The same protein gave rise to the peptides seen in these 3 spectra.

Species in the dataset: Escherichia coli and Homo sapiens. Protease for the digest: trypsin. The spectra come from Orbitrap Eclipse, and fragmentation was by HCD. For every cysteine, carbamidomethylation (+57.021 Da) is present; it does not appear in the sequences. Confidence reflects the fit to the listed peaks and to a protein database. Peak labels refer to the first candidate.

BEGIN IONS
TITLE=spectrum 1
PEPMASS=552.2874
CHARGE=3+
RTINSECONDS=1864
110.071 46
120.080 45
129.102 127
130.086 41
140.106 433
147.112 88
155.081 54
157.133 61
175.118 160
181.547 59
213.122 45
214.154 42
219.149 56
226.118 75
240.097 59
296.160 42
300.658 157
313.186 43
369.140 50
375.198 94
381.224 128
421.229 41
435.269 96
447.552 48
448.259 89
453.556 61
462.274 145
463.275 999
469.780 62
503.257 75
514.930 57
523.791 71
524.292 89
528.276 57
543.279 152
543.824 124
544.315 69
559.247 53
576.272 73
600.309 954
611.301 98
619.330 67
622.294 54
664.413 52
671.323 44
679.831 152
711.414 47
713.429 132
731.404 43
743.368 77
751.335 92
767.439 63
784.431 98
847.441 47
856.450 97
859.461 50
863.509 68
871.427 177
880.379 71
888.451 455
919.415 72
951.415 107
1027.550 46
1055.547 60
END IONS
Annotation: 175.118 -> y1 +R, 375.198 -> y3 +AE, 503.257 -> y4 +Q, 600.309 -> y5 +P, 300.658 -> y5²⁺, 784.431 -> y6 +K(prop), 559.247 -> b5, 743.368 -> b6 +K(prop), 871.427 -> b7 +Q, 1055.547 -> b8 +K(prop), 528.276 -> b8²⁺, 1027.550 -> a8
ID: GSREEK(prop)QK(prop)PQAER [90%]

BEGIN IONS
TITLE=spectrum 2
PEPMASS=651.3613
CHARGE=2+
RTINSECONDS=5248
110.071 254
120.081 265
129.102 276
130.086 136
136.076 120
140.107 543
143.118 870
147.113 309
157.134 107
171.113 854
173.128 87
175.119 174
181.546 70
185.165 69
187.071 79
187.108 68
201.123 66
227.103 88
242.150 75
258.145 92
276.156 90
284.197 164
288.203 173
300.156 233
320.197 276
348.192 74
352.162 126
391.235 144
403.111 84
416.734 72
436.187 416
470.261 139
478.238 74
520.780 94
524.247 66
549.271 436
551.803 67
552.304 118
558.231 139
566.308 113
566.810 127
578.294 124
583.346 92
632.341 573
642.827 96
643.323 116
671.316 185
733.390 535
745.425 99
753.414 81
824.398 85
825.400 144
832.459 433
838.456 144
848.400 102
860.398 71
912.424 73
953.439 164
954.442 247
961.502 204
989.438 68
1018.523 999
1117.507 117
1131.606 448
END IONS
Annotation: 147.113 -> y1 +K, 276.156 -> y2 +E, 436.187 -> y3 +C, 549.271 -> y4 +L, 733.390 -> y5 +K(prop), 832.459 -> y6 +V, 416.734 -> y6²⁺, 961.502 -> y7 +E, 1018.523 -> y8 +G, 1131.606 -> y9 +L, 566.308 -> y9²⁺, 171.113 -> b2 +AV, 284.197 -> b3 +L, 470.261 -> b5 +GE, 129.102 -> y1-H2O, 130.086 -> y1-NH3, 258.145 -> y2-H2O, 143.118 -> a2, 187.071 -> internal-GE, 300.156 -> internal-LGE, 566.810 -> y9²⁺ isotope
ID: AVLGEVK(prop)LCEK [90%]

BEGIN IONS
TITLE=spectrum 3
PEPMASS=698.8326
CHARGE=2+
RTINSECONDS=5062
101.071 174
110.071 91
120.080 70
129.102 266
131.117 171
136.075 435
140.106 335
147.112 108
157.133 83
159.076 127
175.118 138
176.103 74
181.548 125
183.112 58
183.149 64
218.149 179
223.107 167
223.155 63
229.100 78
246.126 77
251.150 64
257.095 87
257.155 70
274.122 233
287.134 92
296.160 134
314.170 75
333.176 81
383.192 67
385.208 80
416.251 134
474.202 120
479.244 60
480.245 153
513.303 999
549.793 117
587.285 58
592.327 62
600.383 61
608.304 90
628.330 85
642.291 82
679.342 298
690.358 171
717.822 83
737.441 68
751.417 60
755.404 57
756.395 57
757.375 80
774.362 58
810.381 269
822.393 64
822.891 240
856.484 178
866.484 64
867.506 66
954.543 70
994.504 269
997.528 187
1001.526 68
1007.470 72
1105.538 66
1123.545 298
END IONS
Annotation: 147.112 -> y1 +K, 218.149 -> y2 +A, 333.176 -> y3 +D, 480.245 -> y4 +F, 608.304 -> y5 +Q, 679.342 -> y6 +A, 810.381 -> y7 +M, 994.504 -> y8 +K(prop), 1123.545 -> y9 +E, 642.291 -> y10²⁺ +C, 274.122 -> b2 +LC, 587.285 -> b4 +EK(prop), 129.102 -> y1-H2O, 1105.538 -> y9-H2O, 246.126 -> a2, 474.202 -> internal-CEK(prop), 101.071 -> imm. Q, 120.080 -> imm. F
ID: LCEK(prop)MAQFDAK [90%]

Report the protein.
Elongation factor 1-gamma (EEF1G, P26641, Homo sapiens).

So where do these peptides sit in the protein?
AVLGEVKLCEK (202-212), LCEKMAQFDAK (209-219), GSREEKQKPQAER (236-248).

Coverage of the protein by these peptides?
31 of 437 residues, which is 7%.